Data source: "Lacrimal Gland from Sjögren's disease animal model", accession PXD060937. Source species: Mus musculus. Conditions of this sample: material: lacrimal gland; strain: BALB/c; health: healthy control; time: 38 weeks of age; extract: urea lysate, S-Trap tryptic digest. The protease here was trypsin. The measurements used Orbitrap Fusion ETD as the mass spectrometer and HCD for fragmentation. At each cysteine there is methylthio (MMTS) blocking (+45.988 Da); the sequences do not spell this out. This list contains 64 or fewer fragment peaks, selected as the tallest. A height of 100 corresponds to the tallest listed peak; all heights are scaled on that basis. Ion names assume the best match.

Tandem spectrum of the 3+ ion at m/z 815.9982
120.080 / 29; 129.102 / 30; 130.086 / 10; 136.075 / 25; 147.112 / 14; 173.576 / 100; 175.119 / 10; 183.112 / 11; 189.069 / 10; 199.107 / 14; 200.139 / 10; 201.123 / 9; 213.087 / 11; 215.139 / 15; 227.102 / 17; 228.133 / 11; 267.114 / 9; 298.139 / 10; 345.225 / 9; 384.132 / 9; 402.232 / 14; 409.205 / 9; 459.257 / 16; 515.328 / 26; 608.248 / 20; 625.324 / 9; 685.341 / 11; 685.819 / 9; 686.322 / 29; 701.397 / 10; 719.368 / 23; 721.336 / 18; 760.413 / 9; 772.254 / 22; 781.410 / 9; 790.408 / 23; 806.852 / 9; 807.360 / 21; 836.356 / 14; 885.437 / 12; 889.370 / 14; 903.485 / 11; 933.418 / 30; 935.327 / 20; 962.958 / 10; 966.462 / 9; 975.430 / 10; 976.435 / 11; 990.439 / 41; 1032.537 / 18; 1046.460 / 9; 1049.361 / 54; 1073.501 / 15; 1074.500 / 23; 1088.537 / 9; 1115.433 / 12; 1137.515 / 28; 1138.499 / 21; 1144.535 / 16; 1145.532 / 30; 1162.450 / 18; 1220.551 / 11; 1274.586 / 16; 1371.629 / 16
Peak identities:
147.11  y1 +K
402.23  y4 +PGT
459.26  y5 +G
608.25  y6 +C
721.34  y7 +I
836.36  y8 +D
933.42  y9 +P
990.44  y10 +G
1137.52  y11 +F
384.13  b3 +DMH
772.25  b7
935.33  b8 +Y
1049.36  b9 +N
1162.45  b10 +I
129.10  y1-H2O
130.09  y1-NH3
120.08  F immonium
136.08  Y immonium
Rank 1: DMHGDSEYNIM[+15.9949]FGPDICGPGTK
Certainty: 0.99
Mass error: -0.7 ppm; Backbone bonds with an ion: 14 of 21; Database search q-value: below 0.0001; Organism: Mus musculus
Likely co-fragmented peptide: MGAPEAGMAEYLFDK/2 at m/z 815.37, with b2 189.07, y3 409.21, y7 885.44, y9 1073.50, y10 1144.54